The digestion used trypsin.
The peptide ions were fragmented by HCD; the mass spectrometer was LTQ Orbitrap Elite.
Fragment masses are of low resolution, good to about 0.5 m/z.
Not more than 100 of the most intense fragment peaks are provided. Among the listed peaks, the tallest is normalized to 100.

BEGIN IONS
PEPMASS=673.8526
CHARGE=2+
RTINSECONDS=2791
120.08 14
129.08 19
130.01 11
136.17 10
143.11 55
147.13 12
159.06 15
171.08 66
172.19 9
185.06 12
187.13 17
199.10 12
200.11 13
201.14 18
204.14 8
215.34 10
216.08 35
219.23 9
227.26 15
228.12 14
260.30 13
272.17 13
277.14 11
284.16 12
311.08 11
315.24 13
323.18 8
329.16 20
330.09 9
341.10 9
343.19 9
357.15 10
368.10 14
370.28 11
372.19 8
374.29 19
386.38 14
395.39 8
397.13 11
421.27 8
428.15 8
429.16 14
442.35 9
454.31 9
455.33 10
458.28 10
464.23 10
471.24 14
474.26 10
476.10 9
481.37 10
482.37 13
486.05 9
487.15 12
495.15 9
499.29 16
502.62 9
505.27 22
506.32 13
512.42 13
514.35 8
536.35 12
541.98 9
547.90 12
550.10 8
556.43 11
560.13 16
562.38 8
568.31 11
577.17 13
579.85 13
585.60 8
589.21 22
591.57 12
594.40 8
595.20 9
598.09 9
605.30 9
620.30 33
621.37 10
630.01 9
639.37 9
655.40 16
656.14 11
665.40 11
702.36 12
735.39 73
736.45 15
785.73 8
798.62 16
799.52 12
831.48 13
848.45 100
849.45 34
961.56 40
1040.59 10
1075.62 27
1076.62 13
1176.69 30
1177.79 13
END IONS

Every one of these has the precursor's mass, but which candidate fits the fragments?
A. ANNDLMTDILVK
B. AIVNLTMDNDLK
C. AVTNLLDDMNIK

Candidate C.

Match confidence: 0.99
Fragment matches:
  143.11 a2
  147.13 y1
  171.08 b2
  260.30 y2
  272.17 b3
  374.29 y3
  386.38 b4
  481.37 b5-H2O
  482.37 b5-NH3
  499.29 b5
  505.27 y4
  594.40 b6-H2O
  620.30 y5
  621.37 y5 13C
  735.39 y6
  736.45 y6 13C
  831.48 y7-NH3
  848.45 y7
  849.45 y7 13C
  961.56 y8
  1075.62 y9
  1076.62 y9 13C
  1176.69 y10
  1177.79 y10 13C